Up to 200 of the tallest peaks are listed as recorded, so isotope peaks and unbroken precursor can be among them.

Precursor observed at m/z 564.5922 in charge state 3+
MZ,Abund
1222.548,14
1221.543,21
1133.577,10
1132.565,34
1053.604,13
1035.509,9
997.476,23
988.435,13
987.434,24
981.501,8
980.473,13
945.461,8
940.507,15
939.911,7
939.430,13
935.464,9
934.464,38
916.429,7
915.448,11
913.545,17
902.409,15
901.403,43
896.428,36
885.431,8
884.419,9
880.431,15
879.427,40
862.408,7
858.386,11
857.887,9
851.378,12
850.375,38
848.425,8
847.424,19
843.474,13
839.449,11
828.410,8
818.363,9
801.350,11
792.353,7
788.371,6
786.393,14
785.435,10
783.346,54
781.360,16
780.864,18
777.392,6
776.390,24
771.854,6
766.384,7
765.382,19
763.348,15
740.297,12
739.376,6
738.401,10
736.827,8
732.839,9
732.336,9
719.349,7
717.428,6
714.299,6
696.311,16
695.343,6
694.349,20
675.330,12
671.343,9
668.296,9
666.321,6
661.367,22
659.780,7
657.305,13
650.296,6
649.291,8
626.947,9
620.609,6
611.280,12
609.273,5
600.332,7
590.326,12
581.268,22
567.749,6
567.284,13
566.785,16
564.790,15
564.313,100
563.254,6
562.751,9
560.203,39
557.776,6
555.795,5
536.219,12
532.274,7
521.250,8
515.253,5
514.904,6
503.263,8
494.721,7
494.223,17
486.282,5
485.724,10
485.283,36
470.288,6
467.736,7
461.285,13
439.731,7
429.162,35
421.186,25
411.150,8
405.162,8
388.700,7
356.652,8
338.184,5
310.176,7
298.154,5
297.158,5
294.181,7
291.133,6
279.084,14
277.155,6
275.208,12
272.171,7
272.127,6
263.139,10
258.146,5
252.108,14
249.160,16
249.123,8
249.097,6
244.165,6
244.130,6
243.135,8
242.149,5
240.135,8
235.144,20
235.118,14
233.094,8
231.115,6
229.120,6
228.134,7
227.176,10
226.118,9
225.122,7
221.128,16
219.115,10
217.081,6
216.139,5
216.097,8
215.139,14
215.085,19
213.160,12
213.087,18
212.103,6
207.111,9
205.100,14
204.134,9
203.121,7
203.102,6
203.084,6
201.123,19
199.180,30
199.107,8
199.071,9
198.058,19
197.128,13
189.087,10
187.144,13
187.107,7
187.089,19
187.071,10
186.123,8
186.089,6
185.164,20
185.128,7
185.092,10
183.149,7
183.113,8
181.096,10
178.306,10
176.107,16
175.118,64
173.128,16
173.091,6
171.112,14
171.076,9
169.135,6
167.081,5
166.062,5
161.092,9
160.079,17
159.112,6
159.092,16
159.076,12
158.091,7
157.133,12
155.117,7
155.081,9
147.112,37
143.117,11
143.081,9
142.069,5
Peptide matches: {"MPDTDPTASDAEWKK": "near certain, 99%"}
Modified residues: none | Molecular formula: C72H110N18O27S | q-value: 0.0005 | Neutral mass: 1690.755 Da
Peak annotations: 147.112: y_1, 275.208: y_2, 461.285: y_3, 590.326: y_4, 661.367: y_5, 776.390: y_6, 388.700: y_6(2+), 934.464: y_8, 467.736: y_8(2+), 1035.509: y_9, 1132.565: y_10, 566.785: y_10(2+), 732.336: y_13(2+), 780.864: y_14(2+), 560.203: b_5, 557.776: y_10-H2O(2+), 771.854: y_14-H2O(2+), 740.297: b_7-H2O, 159.092: immonium W, 567.284: y_10(2+) iso1, 732.839: y_13(2+) iso1, 777.392: y_6 iso1, 781.360: y_14(2+) iso1, 935.464: y_8 iso1, 1133.577: y_10 iso1

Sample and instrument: The proteins underwent trypsin digestion. Acquired on Orbitrap Fusion Lumos.